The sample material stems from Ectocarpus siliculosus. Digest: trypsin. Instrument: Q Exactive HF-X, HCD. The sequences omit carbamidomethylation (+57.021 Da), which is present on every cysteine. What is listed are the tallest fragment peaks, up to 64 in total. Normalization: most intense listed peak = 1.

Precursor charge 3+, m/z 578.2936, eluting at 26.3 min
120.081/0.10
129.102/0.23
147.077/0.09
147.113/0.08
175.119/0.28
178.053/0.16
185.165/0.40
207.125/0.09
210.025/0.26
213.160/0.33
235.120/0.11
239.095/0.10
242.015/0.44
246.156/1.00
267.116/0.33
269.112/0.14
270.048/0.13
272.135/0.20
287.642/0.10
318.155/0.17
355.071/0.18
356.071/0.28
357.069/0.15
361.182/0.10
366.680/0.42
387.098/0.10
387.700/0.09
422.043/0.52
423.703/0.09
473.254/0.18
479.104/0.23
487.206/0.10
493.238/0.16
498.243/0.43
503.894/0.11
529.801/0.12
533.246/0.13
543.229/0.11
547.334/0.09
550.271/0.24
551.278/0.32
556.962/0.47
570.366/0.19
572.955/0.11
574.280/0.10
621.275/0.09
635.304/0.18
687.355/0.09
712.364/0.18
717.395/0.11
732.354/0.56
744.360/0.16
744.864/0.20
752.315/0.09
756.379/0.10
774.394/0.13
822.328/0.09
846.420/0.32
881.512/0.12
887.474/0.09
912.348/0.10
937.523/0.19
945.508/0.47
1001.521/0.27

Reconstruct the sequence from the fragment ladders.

At charge 3+, a precursor m/z of 578.2936 gives a neutral mass of 1731.859 Da.

y ions read from the C-terminal end; the starting point is water plus a proton (19.018):
y1 175.119: +156.101 = R
y2 246.156: +71.037 = A
y3 361.182: +115.026 = D
y4 498.243: +137.061 = H
y5 635.304: +137.061 = H
y6 732.354: +97.050 = P
MH+ - last y ion: 1000.51 = an unresolved gap

Here is the b series, read from the N-terminus and starting from a proton (1.007):
b 574.280: +573.273 = an unresolved gap
b 687.355: +113.075 = L/I
b 774.394: +87.039 = S
b 887.474: +113.080 = L/I
b 1001.521: +114.047 = N

Together the steps give {573.273}LSLNPHHDAR, with each open stretch written as its mass. L is written for L/I.

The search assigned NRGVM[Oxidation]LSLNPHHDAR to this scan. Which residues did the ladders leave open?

The gap of 573.273 is NRGVM[Oxidation], calculated 573.269.
Total: 1731.859 Da calculated, 1731.859 Da from the precursor.

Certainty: 99%
Peak annotations:
m/z 175.119: y1
m/z 246.156: y2
m/z 361.182: y3
m/z 498.243: y4
m/z 635.304: y5
m/z 318.155: y5²⁺
m/z 732.354: y6
m/z 366.680: y6²⁺
m/z 423.703: y7²⁺
m/z 574.280: b5
m/z 287.642: b5²⁺
m/z 687.355: b6
m/z 774.394: b7
m/z 387.700: b7²⁺
m/z 887.474: b8
m/z 1001.521: b9
m/z 744.360: b13²⁺
m/z 756.379: b7-H2O
m/z 937.523: b9-CH4SO
m/z 556.962: p-CH4SO³⁺
m/z 487.206: PHHD internal
m/z 744.864: b13²⁺ 13C